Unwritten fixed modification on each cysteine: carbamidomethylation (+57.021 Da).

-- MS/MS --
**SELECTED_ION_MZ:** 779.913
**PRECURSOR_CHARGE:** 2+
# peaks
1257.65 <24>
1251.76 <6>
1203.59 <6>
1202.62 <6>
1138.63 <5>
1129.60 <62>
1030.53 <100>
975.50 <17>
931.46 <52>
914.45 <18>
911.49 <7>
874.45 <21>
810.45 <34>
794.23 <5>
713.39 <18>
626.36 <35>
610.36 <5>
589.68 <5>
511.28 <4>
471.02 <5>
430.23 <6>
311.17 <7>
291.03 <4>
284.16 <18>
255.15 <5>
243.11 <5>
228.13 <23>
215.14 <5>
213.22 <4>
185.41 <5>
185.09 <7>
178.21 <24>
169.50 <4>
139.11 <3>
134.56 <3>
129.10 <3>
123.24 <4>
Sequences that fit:
  TTVQVVW[Dioxidation]SPPIGSR	0.40
  none of these	0.60
Precursor neutral mass: 1557.811 Da
Marked peaks:
* 626.36 = y6
* 713.39 = y7
* 931.46 = y8
* 1129.60 = y10
* 1257.65 = y11
* 430.23 = b4
* 1030.53 = b9
* 185.09 = b2-H2O
* 284.16 = b3-H2O
* 610.36 = b6-H2O
* 228.13 = internal VQ

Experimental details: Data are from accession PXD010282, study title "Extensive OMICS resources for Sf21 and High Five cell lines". Species listed for the study: Spodoptera frugiperda and Trichoplusia ni. The sample: strain: High Five; material: cells; extract: tryptic peptides, high pH reversed-phase prefractionated; method: MaxQuant Andromeda peak list, HCD FTMS. The protease used was trypsin. These are deconvoluted peaks, so an ion of higher charge, the precursor included, can appear at its 1+ m/z.